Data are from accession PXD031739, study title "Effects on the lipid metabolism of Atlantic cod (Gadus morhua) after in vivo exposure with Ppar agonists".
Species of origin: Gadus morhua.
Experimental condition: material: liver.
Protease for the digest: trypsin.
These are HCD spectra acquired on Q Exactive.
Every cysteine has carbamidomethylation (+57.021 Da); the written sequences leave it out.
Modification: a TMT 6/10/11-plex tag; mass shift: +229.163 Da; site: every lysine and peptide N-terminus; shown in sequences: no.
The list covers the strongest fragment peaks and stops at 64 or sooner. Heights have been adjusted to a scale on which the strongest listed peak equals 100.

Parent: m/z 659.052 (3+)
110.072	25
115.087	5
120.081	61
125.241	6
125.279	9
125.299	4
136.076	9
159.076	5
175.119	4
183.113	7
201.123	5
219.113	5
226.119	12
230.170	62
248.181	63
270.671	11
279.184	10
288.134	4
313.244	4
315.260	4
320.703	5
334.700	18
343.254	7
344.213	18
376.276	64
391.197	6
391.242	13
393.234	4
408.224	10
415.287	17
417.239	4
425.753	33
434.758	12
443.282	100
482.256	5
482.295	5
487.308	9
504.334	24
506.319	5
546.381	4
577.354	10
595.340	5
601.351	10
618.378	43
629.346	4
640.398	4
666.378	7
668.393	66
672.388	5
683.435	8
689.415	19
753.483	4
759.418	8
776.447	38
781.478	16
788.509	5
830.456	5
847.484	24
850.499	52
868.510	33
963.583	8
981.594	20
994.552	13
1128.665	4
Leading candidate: NVPQLSLFASANQK, 0.99
PTMs: only the fixed ones; Chemical formula: C83[13C]8H149N21[15N]2O25; Calculated mass: 1974.1304 Da; Bond coverage: 12 of 13; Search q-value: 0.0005; Order not shown by the fragments: P3-Q4
Ions assigned:
mz,ion
376.276,y1
504.334,y2
618.378,y3
689.415,y4
776.447,y5
847.484,y6
994.552,y7
344.213,b1
443.282,b2
668.393,b4
781.478,b5
868.510,b6
981.594,b7
1128.665,b8
487.308,y2-NH3
601.351,y3-NH3
672.388,y4-NH3
759.418,y5-NH3
830.456,y6-NH3
850.499,b6-H2O
963.583,b7-H2O
415.287,a2
640.398,a4
753.483,a5
159.076,int AS
183.113,int LS-H2O
201.123,int LS
219.113,int FA
226.119,int PQ
120.081,Imm-F
230.170,cleaved tag